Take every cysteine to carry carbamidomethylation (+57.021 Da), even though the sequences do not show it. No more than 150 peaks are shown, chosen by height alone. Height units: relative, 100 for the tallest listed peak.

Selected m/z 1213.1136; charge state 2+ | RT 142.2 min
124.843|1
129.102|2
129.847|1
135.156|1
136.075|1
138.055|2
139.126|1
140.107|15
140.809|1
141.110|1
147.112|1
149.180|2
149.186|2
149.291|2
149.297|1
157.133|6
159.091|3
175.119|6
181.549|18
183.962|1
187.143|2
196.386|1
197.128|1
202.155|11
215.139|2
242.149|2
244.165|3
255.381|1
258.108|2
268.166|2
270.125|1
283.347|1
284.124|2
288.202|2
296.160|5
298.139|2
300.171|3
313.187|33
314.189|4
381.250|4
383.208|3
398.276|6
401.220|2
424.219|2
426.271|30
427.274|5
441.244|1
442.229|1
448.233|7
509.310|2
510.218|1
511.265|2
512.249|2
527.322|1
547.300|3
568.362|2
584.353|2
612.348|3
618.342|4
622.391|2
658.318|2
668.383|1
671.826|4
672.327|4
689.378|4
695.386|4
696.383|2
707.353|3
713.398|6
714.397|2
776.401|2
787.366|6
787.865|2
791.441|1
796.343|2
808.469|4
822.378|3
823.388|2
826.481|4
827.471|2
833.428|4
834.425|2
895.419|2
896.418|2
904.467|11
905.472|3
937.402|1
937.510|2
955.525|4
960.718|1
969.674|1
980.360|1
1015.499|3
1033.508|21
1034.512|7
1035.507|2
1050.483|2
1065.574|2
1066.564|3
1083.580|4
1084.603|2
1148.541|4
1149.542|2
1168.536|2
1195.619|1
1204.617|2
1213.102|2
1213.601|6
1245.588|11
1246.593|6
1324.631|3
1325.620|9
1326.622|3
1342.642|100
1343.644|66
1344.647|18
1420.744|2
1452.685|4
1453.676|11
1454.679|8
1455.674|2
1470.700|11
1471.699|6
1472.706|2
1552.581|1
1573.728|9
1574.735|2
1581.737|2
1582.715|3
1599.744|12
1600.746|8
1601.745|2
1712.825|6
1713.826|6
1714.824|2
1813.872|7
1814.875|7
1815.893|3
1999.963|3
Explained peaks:
ion	m/z
a_1	157.133
imm. W	159.091
y_1	175.119
int TL-CO	187.143
int TL-H2O	197.128
int TL	215.139
int QI	242.149
int EQ	258.108
y_2	288.202
b_2-NH3	296.160
int IW	300.171
b_2	313.187
b_2 isotope	314.189
int IWT-H2O	383.208
a_3	398.276
int IWT	401.220
b_3	426.271
b_3 isotope	427.274
y_3	448.233
int PPDEA	510.218
y_4	547.300
a_4	584.353
b_4	612.348
y_5	618.342
y_13(2+)	671.826
y_13(2+) isotope	672.327
y_6	689.378
b_5-H2O	695.386
b_5	713.398
b_5 isotope	714.397
y_7	776.401
b_6-H2O	808.469
b_6	826.481
y_8	833.428
y_8 isotope	834.425
y_9	904.467
y_9 isotope	905.472
b_7-H2O	937.510
b_7	955.525
y_10-H2O	1015.499
y_10	1033.508
y_10 isotope	1034.512
y_10 2nd isotope	1035.507
b_8-H2O	1065.574
b_8-NH3	1066.564
b_8	1083.580
y_11	1148.541
y_11 isotope	1149.542
y_12	1245.588
y_12 isotope	1246.593
y_13-H2O	1324.631
y_13-NH3	1325.620
y_13-NH3 isotope	1326.622
y_13	1342.642
y_13 isotope	1343.644
y_13 2nd isotope	1344.647
y_14-H2O	1452.685
y_14-NH3	1453.676
y_14-NH3 isotope	1454.679
y_14-NH3 2nd isotope	1455.674
y_14	1470.700
y_14 isotope	1471.699
y_14 2nd isotope	1472.706
y_15-H2O	1581.737
y_15-NH3	1582.715
y_15	1599.744
y_15 isotope	1600.746
y_15 2nd isotope	1601.745
y_16	1712.825
y_16 isotope	1713.826
y_16 2nd isotope	1714.824
y_17	1813.872
y_17 isotope	1814.875
y_17 2nd isotope	1815.893
y_18	1999.963
Candidate: K[+56.0262]QIWTLEQPPDEAGSAAVCLR (80%); alternatively [+56.0262]-KQIWTLEQPPDEAGSAAVCLR (5%)
The site of the modification is ambiguous.
Species: Homo sapiens
Neutral mass: 2424.213 Da

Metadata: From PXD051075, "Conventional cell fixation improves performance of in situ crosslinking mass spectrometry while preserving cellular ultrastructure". Species listed for the study: Escherichia coli and Homo sapiens. The sample: strain: A549; material: cells; treatment: no fixation; dose: 1 mM labeling reagent; time: 30 min labeling; medium: Ham's F-12K with 10% FBS. Digest: trypsin. Fragmentation was carried out by HCD, with Orbitrap Eclipse as the instrument.